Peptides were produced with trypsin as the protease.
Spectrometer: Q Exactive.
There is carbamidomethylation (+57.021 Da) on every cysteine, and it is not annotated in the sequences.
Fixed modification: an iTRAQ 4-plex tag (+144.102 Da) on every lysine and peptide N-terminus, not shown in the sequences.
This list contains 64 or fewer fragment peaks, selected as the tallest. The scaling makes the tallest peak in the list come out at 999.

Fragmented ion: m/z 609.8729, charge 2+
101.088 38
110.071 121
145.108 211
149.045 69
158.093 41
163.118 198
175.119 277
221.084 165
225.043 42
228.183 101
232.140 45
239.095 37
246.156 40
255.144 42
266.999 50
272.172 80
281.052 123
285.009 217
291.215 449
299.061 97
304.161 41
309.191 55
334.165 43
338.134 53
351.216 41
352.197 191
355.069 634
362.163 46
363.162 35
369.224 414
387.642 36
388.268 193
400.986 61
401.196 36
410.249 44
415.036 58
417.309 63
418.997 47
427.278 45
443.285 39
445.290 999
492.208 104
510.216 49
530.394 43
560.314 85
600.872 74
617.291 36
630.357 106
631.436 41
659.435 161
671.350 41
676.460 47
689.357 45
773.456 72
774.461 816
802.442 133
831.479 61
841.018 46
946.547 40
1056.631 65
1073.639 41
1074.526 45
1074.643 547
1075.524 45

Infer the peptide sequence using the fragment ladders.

From precursor m/z 609.8729 and charge 2+, the neutral mass comes to 1217.731 Da.

The y series is read from the C-terminus and starts from water plus a proton (19.018):
y1 291.215: +272.197 = K(+144.10)
y2 388.268: +97.053 = P
y3 445.290: +57.022 = G
y4 560.314: +115.024 = D
y5 689.357: +129.043 = E
y6 802.442: +113.085 = L/I
Difference between MH+ and the last y ion: 416.30 = K(+144.10) with the terminal +144.10

With a proton (1.007) as the starting point, the b ladder from the N-terminus reads:
b1 417.309: +416.302 = K(+144.10) with the terminal +144.10
b2 530.394: +113.085 = L/I
b3 659.435: +129.041 = E
b4 774.461: +115.026 = D
b5 831.479: +57.018 = G
Last b ion to whole peptide (MH+, less water): 369.25 = a gap that could be K(+144.10) + P

Sequence matched: KLEDGPK (theoretical mass 1217.735 Da). The ladders do not distinguish L from I.

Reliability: 0.99
Assigned peaks: intact tag (145.108), y1 (291.215), y2 (388.268), b1 (417.309), y3-18 (427.278), y3 (445.290), b2 (530.394), y4 (560.314), precursor-18^2 (600.872), a3 (631.436), b3 (659.435), y5-18 (671.350), y5 (689.357), b4 (774.461), y6 (802.442), b5 (831.479)